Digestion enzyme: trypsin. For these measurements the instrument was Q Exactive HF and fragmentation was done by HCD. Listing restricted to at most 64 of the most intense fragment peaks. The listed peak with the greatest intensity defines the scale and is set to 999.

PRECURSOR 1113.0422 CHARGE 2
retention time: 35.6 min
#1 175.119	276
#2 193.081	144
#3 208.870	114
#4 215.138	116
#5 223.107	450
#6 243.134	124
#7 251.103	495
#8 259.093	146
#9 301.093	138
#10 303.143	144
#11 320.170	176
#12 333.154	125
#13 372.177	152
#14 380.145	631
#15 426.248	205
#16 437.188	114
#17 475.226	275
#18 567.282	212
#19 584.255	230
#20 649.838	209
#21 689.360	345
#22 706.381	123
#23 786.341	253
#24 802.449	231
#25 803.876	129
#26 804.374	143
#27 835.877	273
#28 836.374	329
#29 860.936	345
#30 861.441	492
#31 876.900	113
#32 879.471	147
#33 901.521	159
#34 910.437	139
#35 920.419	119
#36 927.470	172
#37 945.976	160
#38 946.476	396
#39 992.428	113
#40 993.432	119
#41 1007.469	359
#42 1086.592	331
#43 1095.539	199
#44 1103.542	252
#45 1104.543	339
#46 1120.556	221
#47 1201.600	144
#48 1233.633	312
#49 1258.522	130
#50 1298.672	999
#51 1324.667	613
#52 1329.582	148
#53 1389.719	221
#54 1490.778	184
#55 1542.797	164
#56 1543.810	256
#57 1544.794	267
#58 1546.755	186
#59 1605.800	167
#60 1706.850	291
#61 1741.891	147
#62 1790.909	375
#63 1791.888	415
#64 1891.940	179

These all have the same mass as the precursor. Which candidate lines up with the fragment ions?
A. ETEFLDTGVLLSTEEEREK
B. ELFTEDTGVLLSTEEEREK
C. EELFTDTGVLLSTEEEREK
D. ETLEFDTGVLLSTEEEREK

Selected: C, EELFTDTGVLLSTEEEREK.

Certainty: very strong
What each peak is: 1007.469 y8+ | 1104.543 precursor-NH3++ | 836.374 b7+ | 1233.633 y10+ | 1706.850 y15+ | 1103.542 y9-NH3+ | 1120.556 y9+ | 1389.719 y12+ | 1490.778 y13+ | 927.470 y16++ | 1605.800 y14+ | 372.177 b3+ | 259.093 b2+ | 920.419 y7+